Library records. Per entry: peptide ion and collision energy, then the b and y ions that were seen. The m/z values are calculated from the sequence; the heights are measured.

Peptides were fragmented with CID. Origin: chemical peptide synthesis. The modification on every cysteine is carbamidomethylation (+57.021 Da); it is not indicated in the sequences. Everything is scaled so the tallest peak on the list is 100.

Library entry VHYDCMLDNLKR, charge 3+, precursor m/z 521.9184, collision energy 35
175.119 3 y1
237.135 18 b2
258.116 1 b4++
265.674 4 y4++
303.214 2 y2
323.188 2 y5++
338.131 1 b5++
379.730 2 y6++
400.198 5 b3
403.652 1 b6++
416.298 2 y3
445.250 1 y7++
460.194 1 b7++
515.225 8 b4
525.265 3 y8++
530.341 4 y4
574.729 2 b9++
582.779 6 y9++
631.271 1 b10++
645.368 11 y5
664.310 100 y10++
695.318 2 b11++
732.840 4 y11++
758.452 5 y6
806.296 5 b6
889.492 1 y7
919.380 1 b7
1034.407 1 b8
1049.523 1 y8
1148.450 1 b9
1164.550 1 y9
1261.534 1 b10

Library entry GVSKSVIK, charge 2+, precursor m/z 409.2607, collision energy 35
147.113 18 y1
157.097 13 b2
230.132 1 b5++
244.129 6 b3
260.197 7 y2
287.700 2 y5++
331.216 80 y6++
336.208 1 b7++
359.265 3 y3
372.224 4 b4
380.750 30 y7++
446.297 19 y4
459.256 1 b5
558.325 12 b6
574.392 13 y5
661.424 100 y6
671.409 38 b7
760.493 1 y7

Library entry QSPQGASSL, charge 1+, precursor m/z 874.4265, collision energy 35
306.166 1 y3
313.151 1 b3
377.203 1 y4
434.225 3 y5
441.209 6 b4
498.231 1 b5
562.283 1 y6
569.268 9 b6
656.300 6 b7
659.336 100 y7
743.332 7 b8
746.368 2 y8

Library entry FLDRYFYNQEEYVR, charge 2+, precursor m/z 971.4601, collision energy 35
274.187 1 y2
376.187 1 b3
437.251 9 y3
469.222 1 y7++
503.245 1 b7++
532.288 6 b4
560.267 1 b8++
566.293 14 y4
624.288 1 y9++
624.296 1 b9++
688.817 1 b10++
695.336 6 y5
695.351 6 b5
753.338 2 b11++
783.870 100 y11++
823.394 6 y6
834.870 1 b12++
841.384 6 y12++
842.420 6 b6
884.404 1 b13++
897.926 2 y13++
937.437 10 y7
1005.483 7 b7
1100.501 16 y8
1119.526 6 b8
1247.569 22 y9
1247.584 22 b9
1376.627 16 b10
1410.632 18 y10
1505.670 15 b11
1668.733 4 b12
1767.801 8 b13

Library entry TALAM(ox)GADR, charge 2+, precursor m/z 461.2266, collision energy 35
173.092 17 b2
175.119 5 y1
283.124 4 y5++
286.176 20 b3
290.146 6 y2
318.642 3 y6++
357.213 11 b4
361.183 3 y3
375.184 100 y7++
410.703 5 y8++
418.204 26 y4
504.249 8 b5
561.270 1 b6
565.240 34 y5
632.307 3 b7
636.277 56 y6
747.334 4 b8
749.361 38 y7
820.398 1 y8

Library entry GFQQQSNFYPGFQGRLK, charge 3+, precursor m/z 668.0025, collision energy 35
205.097 3 b2
237.163 1 y4++
260.197 1 y2
301.193 1 y5++
333.156 8 b3
374.727 1 y6++
403.238 2 y7++
416.298 1 y3
451.764 19 y8++
461.214 6 b4
473.319 2 y4
533.296 16 y9++
589.273 20 b5
601.378 3 y5
606.830 9 y10++
663.851 1 y11++
676.305 1 b6
707.367 89 y12++
748.446 1 y6
771.397 58 y13++
790.348 1 b7
805.468 1 y7
835.426 100 y14++
899.455 37 y15++
902.521 6 y8
928.447 2 b16++
937.416 2 b8
1065.584 1 y9
1100.480 4 b9
1197.532 1 b10
1212.652 1 y10
1254.554 1 b11
1326.695 1 y11
1401.622 1 b12

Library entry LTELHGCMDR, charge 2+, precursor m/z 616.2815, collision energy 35
175.119 2 y1
215.139 5 b2
290.146 3 y2
326.177 20 b6++
344.182 15 b3
388.152 53 y6++
406.192 1 b7++
421.186 5 y3
444.694 17 y7++
457.266 6 b4
509.216 30 y8++
529.226 2 b9++
559.740 29 y9++
581.217 18 y4
594.325 50 b5
638.238 100 y5
651.346 8 b6
775.297 93 y6
811.377 3 b7
888.381 26 y7
942.417 3 b8
1017.424 14 y8
1057.444 18 b9
1118.472 1 y9

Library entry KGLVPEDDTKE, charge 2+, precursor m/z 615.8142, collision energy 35
186.124 1 b2
248.168 1 b5++
276.155 2 y2
299.208 1 b3
304.132 2 y5++
370.203 6 b7++
377.203 20 y3
398.276 36 b4
417.180 1 y7++
427.716 1 b8++
478.240 4 b9++
492.230 6 y4
495.329 1 b5
523.256 1 y9++
542.288 92 b10++
551.767 52 y10++
607.257 100 y5
624.372 2 b6
736.300 1 y6
739.398 10 b7
833.352 43 y7
854.425 49 b8
932.421 2 y8
955.473 33 b9
1045.505 1 y9
1083.568 5 b10
1102.526 80 y10

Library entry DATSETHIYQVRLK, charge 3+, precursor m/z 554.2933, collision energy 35
187.071 6 b2
258.187 1 y4++
260.197 1 y2
288.119 4 b3
322.216 1 y5++
371.654 1 b7++
375.151 1 b4
403.748 2 y6++
416.298 1 y3
428.196 1 b8++
504.194 3 b5
528.819 5 y8++
573.757 1 b10++
579.343 10 y9++
605.241 1 b6
623.291 1 b11++
643.864 15 y10++
687.380 52 y11++
701.341 1 b12++
737.904 100 y12++
757.884 3 b13++
773.423 1 y13++
806.488 4 y6
855.384 1 b8
919.572 1 y7
1018.448 1 b9
1056.631 1 y8
1146.506 1 b10
1157.679 1 y9
1245.575 1 b11
1286.722 1 y10

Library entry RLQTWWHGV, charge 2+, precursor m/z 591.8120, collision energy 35
175.108 1 y2
250.153 1 b4++
270.192 1 b2
312.167 31 y3
343.193 1 b5++
393.190 1 y6++
398.251 7 b3
436.232 1 b6++
457.219 1 y7++
498.246 10 y4
499.299 9 b4
504.762 72 b7++
513.761 1 y8++
533.273 100 b8++
684.325 4 y5
685.378 37 b5
785.373 3 y6
871.457 100 b6
913.432 1 y7
1008.516 4 b7
1026.516 1 y8
1065.538 1 b8

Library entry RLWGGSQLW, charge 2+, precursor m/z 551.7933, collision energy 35
205.097 32 y1
270.192 3 b2
285.661 1 b5++
318.181 14 y2
329.177 1 b6++
393.206 3 b7++
446.240 2 y3
449.748 30 b8++
456.272 8 b3
513.293 2 b4
533.272 7 y4
570.315 3 b5
590.293 1 y5
647.315 5 y6
657.347 4 b6
785.405 24 b7
833.394 4 y7
898.489 100 b8
946.478 1 y8

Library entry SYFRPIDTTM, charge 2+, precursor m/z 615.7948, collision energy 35
251.103 30 b2
251.106 30 y2
326.166 7 b5++
352.154 11 y3
398.171 9 b3
417.213 6 y7++
440.222 7 b7++
467.181 23 y4
541.269 100 b9++
554.272 55 b4
572.279 32 y9++
580.265 16 y5
651.325 6 b5
677.317 35 y6
764.409 41 b6
833.419 17 y7
879.436 28 b7
980.484 69 b8
980.487 69 y8
1081.531 39 b9
1143.550 1 y9

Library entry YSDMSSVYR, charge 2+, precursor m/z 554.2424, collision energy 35
175.119 3 y1
251.103 27 b2
306.161 1 y5++
338.182 22 y2
366.130 30 b3
371.681 1 y6++
429.195 2 y7++
437.251 11 y3
472.711 2 y8++
497.170 20 b4
524.283 36 y4
584.202 10 b5
611.315 85 y5
671.234 3 b6
742.355 36 y6
770.303 6 b7
857.382 100 y7
933.366 4 b8
944.414 23 y8

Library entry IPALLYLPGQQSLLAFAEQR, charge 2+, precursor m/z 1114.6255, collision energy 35
395.265 6 b4
432.220 1 y3
503.257 4 y4
508.349 3 b5
645.844 1 y11++
650.326 7 y5
671.413 38 b6
674.354 1 y12++
721.363 7 y6
779.423 3 y14++
784.497 30 b7
834.447 9 y7
881.549 2 b8
917.497 4 y16++
938.571 3 b9
947.531 5 y8
1009.557 3 y18++
1034.563 5 y9
1058.083 3 y19++
1066.630 9 b10
1162.621 5 y10
1194.688 3 b11
1281.720 1 b12
1290.680 3 y11
1347.702 4 y12
1394.804 4 b13
1444.754 100 y13
1507.888 5 b14
1557.838 15 y14
1578.925 6 b15
1720.902 9 y15
1725.994 2 b16
1797.031 1 b17
1833.986 2 y16
1926.073 1 b18